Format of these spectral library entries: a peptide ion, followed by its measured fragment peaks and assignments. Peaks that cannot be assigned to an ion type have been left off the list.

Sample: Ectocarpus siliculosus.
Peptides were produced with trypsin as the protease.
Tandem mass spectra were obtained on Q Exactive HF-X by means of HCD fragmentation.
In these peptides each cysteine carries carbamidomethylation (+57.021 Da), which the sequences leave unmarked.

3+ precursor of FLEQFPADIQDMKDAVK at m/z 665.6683
141.102 : 7 int(PA-CO),
147.113 : 21 y1+,
169.098 : 9 int(PA),
201.123 : 15 int(DI-CO),
214.154 : 8 int(IQ-CO),
215.139 : 9 int(LE-CO),
229.118 : 21 int(DI),
233.165 : 100 a2+,
240.098 : 24 int(EQ-H2O),
242.150 : 12 int(IQ),
243.132 : 10 int(LE),
258.108 : 30 int(EQ),
261.159 : 41 b2+,
272.160 : 16 y5-NH3++,
284.124 : 29 int(PAD),
317.218 : 9 y3+,
371.191 : 10 int(LEQ),
390.202 : 9 b3+,
432.246 : 8 y4+,
617.306 : 9 y11++,
691.381 : 13 y6+,
739.371 : 32 y13++,
794.888 : 10 y14-NH3++,
806.408 : 15 y7+,
917.435 : 10 y8-NH3+,
934.463 : 15 y8+,
1047.549 : 12 y9+,
1162.574 : 11 y10+,
1233.613 : 10 y11+,
1330.670 : 33 y12+
Estimated confidence: 0.99

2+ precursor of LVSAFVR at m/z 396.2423
72.082 : 16 imm V,
86.097 : 100 imm L/I,
120.081 : 8 imm F,
158.092 : 4 y1-NH3+,
159.113 : 4 int(VS-CO),
175.119 : 22 y1+,
185.165 : 35 a2+,
187.107 : 3 int(VS),
213.160 : 7 b2+,
257.162 : 4 y2-NH3+,
274.187 : 6 y2+,
306.146 : 3 int(SAF),
492.296 : 3 y4+,
579.325 : 29 y5+
Estimated confidence: 0.95

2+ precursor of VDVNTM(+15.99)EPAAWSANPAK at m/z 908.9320
129.103 : 8 y1-H2O+,
147.113 : 10 y1+,
169.097 : 6 int(PA),
187.108 : 8 a2+,
214.118 : 9 int(VN),
215.103 : 21 b2+,
216.099 : 8 int(NT),
249.091 : 7 int(TM(+15.99)),
277.086 : 7 int(M(+15.99)E),
314.171 : 10 b3+,
315.203 : 44 y3+,
329.146 : 6 int(DVN),
363.133 : 5 int(NTM(+15.99)),
378.133 : 8 int(TM(+15.99)E),
429.248 : 15 y4+,
430.194 : 6 int(DVNT),
492.174 : 7 int(NTM(+15.99)E),
500.283 : 9 y5+,
511.252 : 6 b5-H2O+,
529.262 : 7 b5+,
587.315 : 31 y6+,
743.343 : 6 y14-H2O++,
743.843 : 8 y14-H2O++ 13C,
773.394 : 22 y7+,
788.314 : 7 b7-NH3+,
844.431 : 13 y8+,
876.934 : 6 precursor-CH4SO++,
915.474 : 5 y9+,
1012.522 : 100 y10+,
1141.564 : 29 y11+,
1224.600 : 8 y12-CH4SO+,
1288.601 : 16 y12+,
1325.648 : 6 y13-CH4SO+,
1389.649 : 12 y13+
Estimated confidence: 0.99

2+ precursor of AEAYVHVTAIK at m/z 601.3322
84.081 : 9 imm K-NH3,
86.097 : 19 imm L/I,
102.056 : 7 imm E,
110.072 : 10 imm H,
129.103 : 21 y1-H2O+,
130.087 : 12 y1-NH3+,
136.076 : 100 imm Y,
147.113 : 24 y1+,
173.093 : 24 a2+,
201.087 : 30 b2+,
244.129 : 23 a3+,
272.125 : 17 b3+,
432.283 : 6 y4+,
501.294 : 7 y9++,
668.409 : 12 y6+,
767.482 : 7 y7+,
1001.582 : 6 y9+
Estimated confidence: 0.99